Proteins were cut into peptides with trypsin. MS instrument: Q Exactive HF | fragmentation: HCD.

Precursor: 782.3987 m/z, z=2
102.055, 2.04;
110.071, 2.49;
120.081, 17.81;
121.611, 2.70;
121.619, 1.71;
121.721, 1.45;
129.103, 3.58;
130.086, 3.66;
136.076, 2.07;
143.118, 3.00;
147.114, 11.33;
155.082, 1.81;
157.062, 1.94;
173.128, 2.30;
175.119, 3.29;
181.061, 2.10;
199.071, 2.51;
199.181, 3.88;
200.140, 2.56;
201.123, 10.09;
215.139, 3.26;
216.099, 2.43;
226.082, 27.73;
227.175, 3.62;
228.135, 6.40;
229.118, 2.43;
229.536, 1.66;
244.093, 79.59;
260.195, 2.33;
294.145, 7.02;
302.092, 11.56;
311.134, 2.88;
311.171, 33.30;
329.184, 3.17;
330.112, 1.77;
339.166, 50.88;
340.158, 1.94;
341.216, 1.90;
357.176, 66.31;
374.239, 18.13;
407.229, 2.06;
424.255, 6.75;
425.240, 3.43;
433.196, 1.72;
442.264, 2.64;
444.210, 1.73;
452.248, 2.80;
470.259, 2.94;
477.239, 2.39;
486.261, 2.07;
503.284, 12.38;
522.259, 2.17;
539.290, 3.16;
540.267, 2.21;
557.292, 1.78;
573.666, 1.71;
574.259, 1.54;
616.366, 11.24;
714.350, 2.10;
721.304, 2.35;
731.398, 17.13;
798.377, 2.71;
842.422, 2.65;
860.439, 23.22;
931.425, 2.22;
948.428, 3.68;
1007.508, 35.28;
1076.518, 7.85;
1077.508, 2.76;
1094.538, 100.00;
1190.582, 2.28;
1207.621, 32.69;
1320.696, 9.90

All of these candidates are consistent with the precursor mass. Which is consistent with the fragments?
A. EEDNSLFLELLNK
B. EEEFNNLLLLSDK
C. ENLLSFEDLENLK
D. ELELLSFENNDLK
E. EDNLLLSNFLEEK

Candidate C.

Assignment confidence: 0.99
Labelled peaks:
102.06 → a1
120.08 → immonium F
129.10 → y1-H2O
130.09 → y1-NH3
147.11 → y1
173.13 → int LS-CO
199.18 → int LL-CO
200.14 → int NL-CO
201.12 → int LS
216.10 → a2
226.08 → b2-H2O
227.18 → int LL
228.14 → int NL
229.12 → int DL
244.09 → b2
260.20 → y2
329.18 → a3
339.17 → b3-H2O
341.22 → int NLL
357.18 → b3
374.24 → y3
442.26 → a4
452.25 → b4-H2O
470.26 → b4
486.26 → y4-NH3
503.28 → y4
539.29 → b5-H2O
540.27 → b5-NH3
557.29 → b5
616.37 → y5
731.40 → y6
842.42 → y7-H2O
860.44 → y7
948.43 → b8
1007.51 → y8
1076.52 → y9-H2O
1077.51 → y9-NH3
1094.54 → y9
1190.58 → y10-NH3
1207.62 → y10
1320.70 → y11